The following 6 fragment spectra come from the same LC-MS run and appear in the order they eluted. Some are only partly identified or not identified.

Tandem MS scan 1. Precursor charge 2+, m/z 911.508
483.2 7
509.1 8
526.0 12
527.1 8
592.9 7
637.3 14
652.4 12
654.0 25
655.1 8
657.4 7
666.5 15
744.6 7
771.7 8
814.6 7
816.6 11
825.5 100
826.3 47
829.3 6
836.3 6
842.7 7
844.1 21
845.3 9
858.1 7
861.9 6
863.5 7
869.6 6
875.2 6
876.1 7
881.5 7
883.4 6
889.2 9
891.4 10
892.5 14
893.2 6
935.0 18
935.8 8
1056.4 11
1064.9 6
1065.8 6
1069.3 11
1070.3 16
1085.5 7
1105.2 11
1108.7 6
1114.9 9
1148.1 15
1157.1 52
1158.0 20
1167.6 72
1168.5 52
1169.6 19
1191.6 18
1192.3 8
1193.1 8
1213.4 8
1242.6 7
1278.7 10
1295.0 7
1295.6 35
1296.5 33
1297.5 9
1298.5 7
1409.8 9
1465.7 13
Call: none found

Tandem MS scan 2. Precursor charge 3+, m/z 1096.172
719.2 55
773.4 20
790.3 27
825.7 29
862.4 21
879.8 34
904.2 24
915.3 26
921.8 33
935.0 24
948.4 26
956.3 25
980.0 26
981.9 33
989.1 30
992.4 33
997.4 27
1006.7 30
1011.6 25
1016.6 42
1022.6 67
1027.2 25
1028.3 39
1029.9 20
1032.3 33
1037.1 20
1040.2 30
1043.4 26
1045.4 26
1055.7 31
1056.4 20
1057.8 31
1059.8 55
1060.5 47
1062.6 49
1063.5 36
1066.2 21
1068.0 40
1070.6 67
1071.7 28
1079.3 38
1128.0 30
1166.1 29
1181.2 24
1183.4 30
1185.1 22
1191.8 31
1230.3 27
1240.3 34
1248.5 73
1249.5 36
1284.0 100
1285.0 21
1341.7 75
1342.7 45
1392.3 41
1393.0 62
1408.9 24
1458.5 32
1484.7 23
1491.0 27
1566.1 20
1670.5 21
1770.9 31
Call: EEGGENRDQAQEDAQVAAEILEIADTPSGDK selected as M+1
P(correct): 80%
Other possibilities: none close
Matched peaks:
719.2,y7
790.3,y8
1032.3,y10
1128.0,b21++
1183.4,b22-NH3++ or b22-H2O++
1191.8,b22++
1248.5,b23++
1284.0,b24++
1341.7,b25++
1392.3,b26++
1393.0,y26++
1458.5,b13 or y14

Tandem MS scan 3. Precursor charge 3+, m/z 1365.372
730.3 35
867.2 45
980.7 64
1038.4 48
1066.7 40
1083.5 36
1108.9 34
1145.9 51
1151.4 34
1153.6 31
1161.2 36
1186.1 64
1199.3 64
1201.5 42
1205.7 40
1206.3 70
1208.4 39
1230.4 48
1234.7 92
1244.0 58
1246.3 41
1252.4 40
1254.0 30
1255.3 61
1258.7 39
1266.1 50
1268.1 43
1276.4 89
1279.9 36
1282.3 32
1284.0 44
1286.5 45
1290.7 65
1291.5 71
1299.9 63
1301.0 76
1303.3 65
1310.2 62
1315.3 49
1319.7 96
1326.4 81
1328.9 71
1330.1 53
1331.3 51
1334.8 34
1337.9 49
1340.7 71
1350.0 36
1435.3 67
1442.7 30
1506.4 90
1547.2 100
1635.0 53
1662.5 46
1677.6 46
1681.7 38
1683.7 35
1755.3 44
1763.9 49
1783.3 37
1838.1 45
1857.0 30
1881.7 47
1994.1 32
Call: HLEGMSDQ[+0.9840]AIMELNLPTGIPIVYELDQNLKPTKPMR selected as M+1
P(correct): 20%
Other possibilities: HLEGMSDQAIMELNLPTGIPIVYELDQ[+0.9840]NLKPTKPMR selected as M+1 [10%]
Matched peaks (first sequence):
1083.5,b10
1108.9,y29+++
1205.7,y21++
1319.7,y23++ or y35+++
1662.5,y29++
1683.7,b15
1763.9,y31++ or b16-NH3

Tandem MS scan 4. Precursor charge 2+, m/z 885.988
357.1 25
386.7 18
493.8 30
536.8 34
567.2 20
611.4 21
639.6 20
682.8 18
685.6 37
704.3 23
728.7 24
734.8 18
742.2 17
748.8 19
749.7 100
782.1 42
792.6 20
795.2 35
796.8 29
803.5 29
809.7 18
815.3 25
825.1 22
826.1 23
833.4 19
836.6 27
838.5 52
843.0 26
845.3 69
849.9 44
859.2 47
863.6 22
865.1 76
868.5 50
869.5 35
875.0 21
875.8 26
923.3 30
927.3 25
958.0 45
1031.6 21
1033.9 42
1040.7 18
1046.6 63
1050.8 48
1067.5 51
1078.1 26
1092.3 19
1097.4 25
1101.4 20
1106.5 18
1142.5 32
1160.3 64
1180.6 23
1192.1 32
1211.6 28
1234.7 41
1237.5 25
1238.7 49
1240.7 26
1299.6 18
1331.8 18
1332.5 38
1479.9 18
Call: DVLILGGGDGGILCEIVK
P(correct): 25%
Other possibilities: none close
Matched peaks:
611.4,b6
704.3,y6
1046.6,y10
1067.5,b12
1160.3,y12
1180.6,b13

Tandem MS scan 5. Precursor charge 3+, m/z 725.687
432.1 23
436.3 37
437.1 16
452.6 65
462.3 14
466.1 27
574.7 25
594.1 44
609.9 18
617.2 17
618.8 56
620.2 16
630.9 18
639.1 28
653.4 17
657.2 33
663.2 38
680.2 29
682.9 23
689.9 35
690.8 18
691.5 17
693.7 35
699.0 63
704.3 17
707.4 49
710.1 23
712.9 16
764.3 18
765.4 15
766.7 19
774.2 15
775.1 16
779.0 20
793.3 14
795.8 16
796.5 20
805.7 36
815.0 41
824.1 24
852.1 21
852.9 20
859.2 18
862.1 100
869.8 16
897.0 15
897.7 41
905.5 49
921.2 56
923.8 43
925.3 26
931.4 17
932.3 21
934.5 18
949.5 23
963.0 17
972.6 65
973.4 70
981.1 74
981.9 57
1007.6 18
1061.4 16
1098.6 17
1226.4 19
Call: unassigned

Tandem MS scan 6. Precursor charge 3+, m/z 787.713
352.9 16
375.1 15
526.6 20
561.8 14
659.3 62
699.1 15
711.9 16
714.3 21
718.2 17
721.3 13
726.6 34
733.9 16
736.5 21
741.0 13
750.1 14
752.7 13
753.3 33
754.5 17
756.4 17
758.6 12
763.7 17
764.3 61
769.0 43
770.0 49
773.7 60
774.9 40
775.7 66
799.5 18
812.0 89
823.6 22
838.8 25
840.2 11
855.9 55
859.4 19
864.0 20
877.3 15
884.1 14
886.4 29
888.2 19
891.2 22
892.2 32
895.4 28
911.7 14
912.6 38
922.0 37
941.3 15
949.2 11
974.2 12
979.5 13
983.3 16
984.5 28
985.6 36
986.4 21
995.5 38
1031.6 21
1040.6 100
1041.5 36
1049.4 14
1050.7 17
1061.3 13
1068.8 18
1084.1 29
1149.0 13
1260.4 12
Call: unknown

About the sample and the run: Proteins were subjected to digestion with trypsin. For these spectra the fragmentation method was CID. Fragment masses are of low resolution, good to about 0.5 m/z.